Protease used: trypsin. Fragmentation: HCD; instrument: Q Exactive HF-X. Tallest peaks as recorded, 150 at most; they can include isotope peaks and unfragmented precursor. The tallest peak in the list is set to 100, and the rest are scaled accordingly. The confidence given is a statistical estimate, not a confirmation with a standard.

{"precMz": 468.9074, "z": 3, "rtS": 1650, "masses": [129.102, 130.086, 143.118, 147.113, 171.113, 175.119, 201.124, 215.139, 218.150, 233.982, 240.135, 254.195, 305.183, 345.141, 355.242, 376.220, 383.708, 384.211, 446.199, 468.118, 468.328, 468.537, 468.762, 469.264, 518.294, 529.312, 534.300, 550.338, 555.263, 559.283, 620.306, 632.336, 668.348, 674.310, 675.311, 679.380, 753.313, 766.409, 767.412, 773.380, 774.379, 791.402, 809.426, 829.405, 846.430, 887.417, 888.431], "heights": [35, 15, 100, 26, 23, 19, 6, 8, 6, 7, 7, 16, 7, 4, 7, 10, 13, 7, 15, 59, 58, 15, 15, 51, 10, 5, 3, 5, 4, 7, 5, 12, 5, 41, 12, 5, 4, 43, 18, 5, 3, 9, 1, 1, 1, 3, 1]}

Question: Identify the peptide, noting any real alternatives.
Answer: SRSDIDVNAAASAK 0.99

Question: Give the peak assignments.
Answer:
147.113	y(1)
218.150	y(2)
305.183	y(3)
376.220	y(4)
518.294	y(6)
632.336	y(7)
846.430	y(9)
446.199	b(4)
559.283	b(5)
674.310	b(6)
773.380	b(7)
887.417	b(8)
129.102	y(1)-H2O
130.086	y(1)-NH3
201.124	y(2)-NH3
829.405	y(9)-NH3
675.311	b(6) isotope
774.379	b(7) isotope

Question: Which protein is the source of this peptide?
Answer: CLIP-associating protein 1 (Clasp1, Q80TV8), residues 598 to 611.